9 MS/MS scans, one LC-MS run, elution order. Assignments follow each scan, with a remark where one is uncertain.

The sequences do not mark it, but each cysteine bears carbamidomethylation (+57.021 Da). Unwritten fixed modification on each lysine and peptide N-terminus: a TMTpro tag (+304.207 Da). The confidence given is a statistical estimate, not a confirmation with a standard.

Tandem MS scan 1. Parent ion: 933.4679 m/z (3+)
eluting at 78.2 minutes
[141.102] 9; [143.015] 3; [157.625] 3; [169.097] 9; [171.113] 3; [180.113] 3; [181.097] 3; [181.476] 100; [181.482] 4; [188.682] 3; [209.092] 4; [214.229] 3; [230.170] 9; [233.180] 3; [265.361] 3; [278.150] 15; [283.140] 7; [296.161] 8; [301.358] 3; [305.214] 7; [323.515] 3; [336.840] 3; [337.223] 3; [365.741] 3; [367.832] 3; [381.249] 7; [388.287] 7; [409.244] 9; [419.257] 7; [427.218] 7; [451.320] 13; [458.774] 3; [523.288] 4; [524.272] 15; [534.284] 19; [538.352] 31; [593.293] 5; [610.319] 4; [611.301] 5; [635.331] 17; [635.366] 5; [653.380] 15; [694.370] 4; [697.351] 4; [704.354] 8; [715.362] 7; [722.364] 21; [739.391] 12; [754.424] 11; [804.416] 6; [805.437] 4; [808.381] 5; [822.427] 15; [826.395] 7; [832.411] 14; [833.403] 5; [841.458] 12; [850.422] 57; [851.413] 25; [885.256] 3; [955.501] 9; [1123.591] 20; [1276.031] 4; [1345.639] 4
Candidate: NDTSQPPTLN(deam)SSQPANSTDSK
Confidence: 0.75
Other contenders: NDTSQPPTLNSSQ(deam)PANSTDSK [0.15]
Labelled peaks for the first candidate: int(PA-28) at 141.102; int(PA) at 169.097; int(PPT-18) at 278.150; int(PAN) at 283.140; int(PPT) at 296.161; whole tag at 305.214; int(PPTL) at 409.244; b1 at 419.257; int(PTLN(deam)) at 427.218; y1 at 451.320; int(PPTLN(deam)) at 524.272; b2 at 534.284; y2 at 538.352; int(PPTLN(deam)S) at 611.301; b3 at 635.331; y3-18 at 635.366; y3 at 653.380; a4 at 694.370; b4-18 at 704.354; b4 at 722.364; y4 at 754.424; a5 at 822.427; b5-18 at 832.411; b5-17 at 833.403; y5 at 841.458; b5 at 850.422; y6 at 955.501; y8 at 1123.591

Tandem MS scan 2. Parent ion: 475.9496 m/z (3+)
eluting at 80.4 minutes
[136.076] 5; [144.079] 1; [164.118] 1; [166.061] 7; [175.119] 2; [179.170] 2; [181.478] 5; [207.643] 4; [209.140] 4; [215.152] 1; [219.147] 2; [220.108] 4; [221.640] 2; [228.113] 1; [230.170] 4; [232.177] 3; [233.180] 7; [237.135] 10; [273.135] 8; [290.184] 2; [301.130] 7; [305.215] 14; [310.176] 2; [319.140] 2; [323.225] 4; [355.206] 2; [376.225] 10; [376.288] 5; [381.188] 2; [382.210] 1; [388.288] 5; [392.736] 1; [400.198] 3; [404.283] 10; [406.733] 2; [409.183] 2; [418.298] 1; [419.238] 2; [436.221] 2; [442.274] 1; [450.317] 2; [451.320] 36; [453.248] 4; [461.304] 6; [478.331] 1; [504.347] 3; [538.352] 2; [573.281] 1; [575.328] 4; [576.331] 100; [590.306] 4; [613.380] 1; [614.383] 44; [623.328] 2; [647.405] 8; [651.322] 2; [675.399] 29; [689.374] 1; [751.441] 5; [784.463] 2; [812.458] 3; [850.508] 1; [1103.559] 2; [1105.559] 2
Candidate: VGDVHYK
Confidence: 0.99
Other contenders: -
Labelled peaks: Imm-Y at 136.076; int(VH-28) at 209.140; int(VH) at 237.135; int(HY-28) at 273.135; int(HY) at 301.130; whole tag at 305.215; y3^2+ at 376.225; a1 at 376.288; int(VHY) at 400.198; b1 at 404.283; b5^2+ at 406.733; int(GDVH) at 409.183; y1 at 451.320; b2 at 461.304; b3 at 576.331; y2 at 614.383; a4 at 647.405; b4 at 675.399; y3 at 751.441; a5 at 784.463; b5 at 812.458; y4 at 850.508

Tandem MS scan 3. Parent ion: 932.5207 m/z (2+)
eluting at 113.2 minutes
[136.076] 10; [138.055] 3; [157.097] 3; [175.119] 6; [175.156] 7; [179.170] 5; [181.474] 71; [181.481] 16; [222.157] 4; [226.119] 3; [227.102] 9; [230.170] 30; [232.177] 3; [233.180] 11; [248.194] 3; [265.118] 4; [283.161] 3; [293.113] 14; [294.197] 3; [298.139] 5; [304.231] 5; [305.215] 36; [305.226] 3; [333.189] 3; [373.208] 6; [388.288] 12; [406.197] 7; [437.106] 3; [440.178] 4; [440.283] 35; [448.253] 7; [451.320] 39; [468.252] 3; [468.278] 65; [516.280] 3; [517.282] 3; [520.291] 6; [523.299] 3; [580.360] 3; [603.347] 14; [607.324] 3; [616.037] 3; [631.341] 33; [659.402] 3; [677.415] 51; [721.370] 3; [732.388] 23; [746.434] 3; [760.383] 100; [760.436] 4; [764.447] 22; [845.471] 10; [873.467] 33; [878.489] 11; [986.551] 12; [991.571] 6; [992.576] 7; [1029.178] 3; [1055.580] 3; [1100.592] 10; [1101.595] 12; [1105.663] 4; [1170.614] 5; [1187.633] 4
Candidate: YYEILNSPEK
Confidence: 0.99
Other contenders: -
Labelled peaks: Imm-Y at 136.076; int(PE) at 227.102; int(YE-28) at 265.118; int(YE) at 293.113; whole tag at 305.215; int(YEI) at 406.197; a1 at 440.283; y1 at 451.320; b1 at 468.278; y2 at 580.360; a2 at 603.347; b2 at 631.341; y3-18 at 659.402; y3 at 677.415; a3 at 732.388; y4-18 at 746.434; b3 at 760.383; y4 at 764.447; a4 at 845.471; b4 at 873.467; y5 at 878.489; b5 at 986.551; y6 at 991.571; y6 isotope at 992.576; b6 at 1100.592; b6 isotope at 1101.595; b7 at 1187.633

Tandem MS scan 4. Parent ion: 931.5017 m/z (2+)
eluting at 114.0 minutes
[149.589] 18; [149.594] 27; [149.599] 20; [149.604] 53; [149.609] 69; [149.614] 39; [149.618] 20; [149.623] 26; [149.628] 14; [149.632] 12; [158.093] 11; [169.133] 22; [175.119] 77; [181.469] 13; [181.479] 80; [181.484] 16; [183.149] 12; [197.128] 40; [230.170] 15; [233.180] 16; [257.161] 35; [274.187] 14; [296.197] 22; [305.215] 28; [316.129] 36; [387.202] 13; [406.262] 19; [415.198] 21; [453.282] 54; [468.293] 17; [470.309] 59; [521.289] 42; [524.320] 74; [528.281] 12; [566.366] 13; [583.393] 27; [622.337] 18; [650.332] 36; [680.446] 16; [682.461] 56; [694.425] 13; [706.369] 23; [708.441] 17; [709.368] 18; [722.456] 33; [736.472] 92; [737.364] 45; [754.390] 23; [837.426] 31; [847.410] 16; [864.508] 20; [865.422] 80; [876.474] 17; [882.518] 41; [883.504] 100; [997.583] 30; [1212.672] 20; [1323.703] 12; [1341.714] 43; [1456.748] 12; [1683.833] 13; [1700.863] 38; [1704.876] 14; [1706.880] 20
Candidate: TDESQPW(diox)VLPVVR
Confidence: 0.90
Other contenders: -
Labelled peaks: y1-17 at 158.093; int(PV-28) at 169.133; y1 at 175.119; int(PV) at 197.128; y2-17 at 257.161; y2 at 274.187; int(PVV) at 296.197; whole tag at 305.215; int(PW(diox)) at 316.129; b1 at 406.262; int(PW(diox)V) at 415.198; y4-17 at 453.282; y4 at 470.309; b2 at 521.289; int(PW(diox)VL) at 528.281; y5-17 at 566.366; y5 at 583.393; a3 at 622.337; b3 at 650.332; y6 at 682.461; a4 at 709.368; b4 at 737.364; a5 at 837.426; b5-18 at 847.410; b5 at 865.422; y7-17 at 883.504; y8 at 997.583; y10 at 1212.672; y11-18 at 1323.703; y11 at 1341.714; y12 at 1456.748

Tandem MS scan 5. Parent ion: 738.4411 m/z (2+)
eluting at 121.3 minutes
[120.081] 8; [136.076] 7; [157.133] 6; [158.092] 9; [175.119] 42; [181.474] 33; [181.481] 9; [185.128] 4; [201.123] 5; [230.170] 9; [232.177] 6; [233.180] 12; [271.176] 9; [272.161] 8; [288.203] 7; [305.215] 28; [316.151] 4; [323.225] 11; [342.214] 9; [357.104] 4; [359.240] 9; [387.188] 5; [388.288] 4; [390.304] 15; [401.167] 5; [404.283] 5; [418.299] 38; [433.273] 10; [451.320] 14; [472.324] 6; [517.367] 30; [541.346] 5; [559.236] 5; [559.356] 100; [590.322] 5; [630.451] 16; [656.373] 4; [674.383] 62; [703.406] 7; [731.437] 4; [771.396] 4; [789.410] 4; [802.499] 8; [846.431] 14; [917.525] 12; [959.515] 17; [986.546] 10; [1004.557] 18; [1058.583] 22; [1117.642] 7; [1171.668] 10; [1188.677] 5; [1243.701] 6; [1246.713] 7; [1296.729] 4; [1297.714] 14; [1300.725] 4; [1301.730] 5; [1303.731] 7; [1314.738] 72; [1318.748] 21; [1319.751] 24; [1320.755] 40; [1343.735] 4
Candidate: LVLGDN(deam)SLAIR
Confidence: 0.99
Other contenders: -
Labelled peaks: int(LA-28) at 157.133; y1-17 at 158.092; y1 at 175.119; int(LA) at 185.128; int(SL) at 201.123; y2-17 at 271.176; int(SLA) at 272.161; y2 at 288.203; whole tag at 305.215; int(N(deam)SL) at 316.151; y3-17 at 342.214; y3 at 359.240; int(N(deam)SLA) at 387.188; a1 at 390.304; int(LGDN(deam)) at 401.167; b1 at 418.299; y4 at 472.324; b2 at 517.367; y5-18 at 541.346; y5 at 559.356; b3 at 630.451; y6-18 at 656.373; y6 at 674.383; y7-18 at 771.396; y7 at 789.410; b5 at 802.499; y8 at 846.431; b6 at 917.525; y9 at 959.515; b7-18 at 986.546; b7 at 1004.557; y10 at 1058.583; b8 at 1117.642; b9 at 1188.677

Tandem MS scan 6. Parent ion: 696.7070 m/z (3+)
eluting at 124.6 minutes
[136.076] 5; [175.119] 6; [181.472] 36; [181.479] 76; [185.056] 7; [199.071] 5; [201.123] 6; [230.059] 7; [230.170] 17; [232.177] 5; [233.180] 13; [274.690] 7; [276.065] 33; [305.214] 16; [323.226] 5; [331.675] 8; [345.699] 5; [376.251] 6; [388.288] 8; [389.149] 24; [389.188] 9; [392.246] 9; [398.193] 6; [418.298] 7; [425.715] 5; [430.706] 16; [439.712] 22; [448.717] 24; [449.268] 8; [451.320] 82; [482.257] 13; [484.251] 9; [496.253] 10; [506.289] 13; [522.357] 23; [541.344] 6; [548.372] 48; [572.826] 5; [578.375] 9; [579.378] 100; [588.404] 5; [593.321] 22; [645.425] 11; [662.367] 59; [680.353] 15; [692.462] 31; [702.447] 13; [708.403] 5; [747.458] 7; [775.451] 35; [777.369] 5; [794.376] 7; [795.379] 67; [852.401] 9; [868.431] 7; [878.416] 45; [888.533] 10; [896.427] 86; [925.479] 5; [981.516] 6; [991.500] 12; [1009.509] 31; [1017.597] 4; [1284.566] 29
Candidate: LEDIIQM(ox)TDCPK at M+1
Confidence: 0.99
Other contenders: -
Labelled peaks: y2^2+ at 274.690; whole tag at 305.214; int(IQM(ox)) at 389.188; b1 at 418.298; y1 at 451.320; y2 at 548.372; b3 at 662.367; y3 at 708.403; a4 at 747.458; b4 at 775.451; b5 at 888.533

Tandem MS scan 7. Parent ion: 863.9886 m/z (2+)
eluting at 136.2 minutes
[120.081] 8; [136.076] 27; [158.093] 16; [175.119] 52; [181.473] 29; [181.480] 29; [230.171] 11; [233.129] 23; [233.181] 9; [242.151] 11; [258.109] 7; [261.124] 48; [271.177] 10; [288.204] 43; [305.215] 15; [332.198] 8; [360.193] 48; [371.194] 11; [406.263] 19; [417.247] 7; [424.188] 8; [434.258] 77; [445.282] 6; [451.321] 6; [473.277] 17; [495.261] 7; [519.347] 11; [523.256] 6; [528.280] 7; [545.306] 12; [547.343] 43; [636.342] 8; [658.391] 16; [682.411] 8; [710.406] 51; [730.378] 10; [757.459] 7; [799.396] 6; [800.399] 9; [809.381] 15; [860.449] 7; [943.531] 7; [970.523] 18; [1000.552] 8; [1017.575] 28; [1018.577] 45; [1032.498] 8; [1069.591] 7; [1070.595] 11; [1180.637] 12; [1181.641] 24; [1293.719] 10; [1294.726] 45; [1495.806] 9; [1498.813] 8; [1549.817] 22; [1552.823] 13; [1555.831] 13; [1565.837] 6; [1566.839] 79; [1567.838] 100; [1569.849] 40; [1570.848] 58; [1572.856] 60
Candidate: EIYPYVIQELR
Confidence: 0.99
Other contenders: -
Labelled peaks: Imm-Y at 136.076; y1-17 at 158.093; y1 at 175.119; y2-17 at 271.177; y2 at 288.204; whole tag at 305.215; int(PYV) at 360.193; int(IQE) at 371.194; a1 at 406.263; y3 at 417.247; int(YPY) at 424.188; b1 at 434.258; int(PYVI) at 473.277; a2 at 519.347; int(YPYV) at 523.256; y4-17 at 528.280; y4 at 545.306; b2 at 547.343; y5 at 658.391; a3 at 682.411; b3 at 710.406; int(PYVIQE) at 730.378; y6 at 757.459; b5 at 970.523; y8-17 at 1000.552; y8 at 1017.575; b6 at 1069.591; y9 at 1180.637; y10 at 1293.719

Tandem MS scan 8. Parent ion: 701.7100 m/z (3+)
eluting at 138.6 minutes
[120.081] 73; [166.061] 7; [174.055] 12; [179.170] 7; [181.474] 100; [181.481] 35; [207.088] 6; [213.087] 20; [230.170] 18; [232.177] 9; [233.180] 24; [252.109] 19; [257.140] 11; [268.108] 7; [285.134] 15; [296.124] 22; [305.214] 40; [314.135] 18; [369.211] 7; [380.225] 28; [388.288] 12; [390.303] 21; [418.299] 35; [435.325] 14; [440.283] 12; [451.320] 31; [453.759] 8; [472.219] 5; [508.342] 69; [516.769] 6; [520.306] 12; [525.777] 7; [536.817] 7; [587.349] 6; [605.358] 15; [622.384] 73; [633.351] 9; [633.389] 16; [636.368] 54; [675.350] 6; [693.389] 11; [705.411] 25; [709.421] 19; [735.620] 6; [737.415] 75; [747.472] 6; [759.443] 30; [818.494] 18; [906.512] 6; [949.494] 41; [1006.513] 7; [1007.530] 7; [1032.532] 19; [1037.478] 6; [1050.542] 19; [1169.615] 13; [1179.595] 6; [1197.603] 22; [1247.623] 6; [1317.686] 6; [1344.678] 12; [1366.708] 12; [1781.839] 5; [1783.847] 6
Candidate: IW(diox)TPDTFFHNGK
Confidence: 0.90
Other contenders: -
Labelled peaks: Imm-F at 120.081; int(PD) at 213.087; int(HN) at 252.109; int(FH-28) at 257.140; int(FH) at 285.134; int(TPD-18) at 296.124; whole tag at 305.214; int(TPD) at 314.135; y4^2+ at 380.225; a1 at 390.303; b1 at 418.299; y1 at 451.320; y5^2+ at 453.759; y2 at 508.342; y3-17 at 605.358; y3 at 622.384; b2 at 636.368; y9-17^2+ at 675.350; a3 at 709.421; b3 at 737.415; y4 at 759.443; y5 at 906.512; b5 at 949.494; b6-18 at 1032.532; b6 at 1050.542; a7 at 1169.615; b7-18 at 1179.595; b7 at 1197.603; b8 at 1344.678; y9 at 1366.708

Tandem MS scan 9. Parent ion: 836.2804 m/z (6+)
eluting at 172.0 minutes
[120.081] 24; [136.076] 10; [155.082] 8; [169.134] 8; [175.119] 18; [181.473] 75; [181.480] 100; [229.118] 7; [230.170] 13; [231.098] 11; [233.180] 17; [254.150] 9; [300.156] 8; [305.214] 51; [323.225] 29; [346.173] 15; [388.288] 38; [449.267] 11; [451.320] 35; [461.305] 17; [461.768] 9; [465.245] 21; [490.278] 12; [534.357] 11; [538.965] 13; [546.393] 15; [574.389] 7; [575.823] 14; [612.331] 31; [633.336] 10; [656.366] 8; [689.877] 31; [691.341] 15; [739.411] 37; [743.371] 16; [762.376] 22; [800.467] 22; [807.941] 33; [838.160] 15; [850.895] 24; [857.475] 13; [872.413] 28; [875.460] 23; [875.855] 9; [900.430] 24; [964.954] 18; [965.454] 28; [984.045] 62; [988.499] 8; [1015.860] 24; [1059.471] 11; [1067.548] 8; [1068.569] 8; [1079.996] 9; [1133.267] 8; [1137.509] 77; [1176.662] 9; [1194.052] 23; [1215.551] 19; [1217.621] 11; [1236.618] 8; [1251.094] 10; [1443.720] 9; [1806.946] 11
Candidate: GSYMEVEDNRSQVETEDLILKPGVVHVIDIDRGEEK at M+1
Confidence: 0.99
Other contenders: -
Labelled peaks: Imm-Y at 136.076; int(PG) at 155.082; int(EV) at 229.118; int(ET) at 231.098; int(PGV) at 254.150; whole tag at 305.214; b2 at 449.267; y1 at 451.320; y5^2+ at 461.768; int(HVID) at 465.245; int(PGVVH) at 490.278; y11^3+ at 538.965; int(LK) at 546.393; y7^2+ at 575.823; b3 at 612.331; y8^2+ at 633.336; y15^3+ at 656.366; y9^2+ at 689.877; y10^2+ at 739.411; b4 at 743.371; y16^3+ at 800.467; y11^2+ at 807.941; y17^3+ at 838.160; b12^2+ at 850.895; y12^2+ at 857.475; b5 at 872.413; y18^3+ at 875.855; b13^2+ at 900.430; b14^2+ at 964.954; b14^2+ isotope at 965.454; y15^2+ at 984.045; b21^3+ at 1015.860; b16^2+ at 1079.996; b25^3+ at 1133.267; b17^2+ at 1137.509; b18^2+ at 1194.052; b8 at 1215.551

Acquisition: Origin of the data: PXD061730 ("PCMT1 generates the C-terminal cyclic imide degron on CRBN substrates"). The study's record names Homo sapiens and Mus musculus. Sample conditions: run type: fraction series; material: hippocampus; tmt channels: wild type and Crbn knockout mice (4 each); fraction: 10. Cleaved with trypsin. Fragmentation by HCD; spectra measured on Orbitrap Eclipse.